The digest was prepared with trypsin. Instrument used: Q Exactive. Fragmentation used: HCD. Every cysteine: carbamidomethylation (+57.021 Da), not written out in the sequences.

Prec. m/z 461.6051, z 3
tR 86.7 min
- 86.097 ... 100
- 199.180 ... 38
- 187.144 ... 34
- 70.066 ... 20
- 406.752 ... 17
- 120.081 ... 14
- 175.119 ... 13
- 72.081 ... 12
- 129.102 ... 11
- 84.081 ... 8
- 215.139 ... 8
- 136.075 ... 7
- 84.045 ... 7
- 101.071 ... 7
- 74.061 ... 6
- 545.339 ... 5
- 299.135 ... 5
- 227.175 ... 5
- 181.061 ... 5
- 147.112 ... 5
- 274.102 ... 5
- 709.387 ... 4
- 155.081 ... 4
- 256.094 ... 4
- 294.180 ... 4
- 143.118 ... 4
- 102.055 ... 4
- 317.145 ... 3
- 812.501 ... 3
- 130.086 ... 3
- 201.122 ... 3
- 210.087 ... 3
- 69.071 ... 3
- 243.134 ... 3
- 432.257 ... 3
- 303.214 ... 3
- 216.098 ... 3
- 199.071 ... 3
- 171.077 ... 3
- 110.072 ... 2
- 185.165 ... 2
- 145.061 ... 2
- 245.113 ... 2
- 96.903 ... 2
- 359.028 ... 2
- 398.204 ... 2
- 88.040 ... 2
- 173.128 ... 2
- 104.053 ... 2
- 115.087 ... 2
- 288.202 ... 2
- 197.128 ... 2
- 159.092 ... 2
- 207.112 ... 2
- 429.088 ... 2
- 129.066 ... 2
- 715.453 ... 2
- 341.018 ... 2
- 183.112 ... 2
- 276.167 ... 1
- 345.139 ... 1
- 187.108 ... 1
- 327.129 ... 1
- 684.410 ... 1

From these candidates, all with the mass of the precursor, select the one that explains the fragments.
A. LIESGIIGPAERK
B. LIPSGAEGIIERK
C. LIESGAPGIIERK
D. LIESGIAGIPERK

C fits best.

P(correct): 99%
Fragment annotation:
- immonium P, 70.066
- y1²⁺, 74.061
- immonium E-H2O, 84.045
- immonium K-NH3, 84.081
- immonium L/I, 86.097
- GA-CO internal, 101.071
- immonium E, 102.055
- GA internal, 129.066
- y1-H2O, 129.102
- y1-NH3, 130.086
- SG internal, 145.061
- y1, 147.112
- PG internal, 155.081
- a2, 199.180
- IE-CO internal, 215.139
- SGA internal, 216.098
- b2, 227.175
- IE internal, 243.134
- ESG-H2O internal, 256.094
- ESG internal, 274.102
- y2, 303.214
- ESGA internal, 345.139
- y7²⁺, 406.752
- y3, 432.257
- y4, 545.339
- y6, 715.453
- y7, 812.501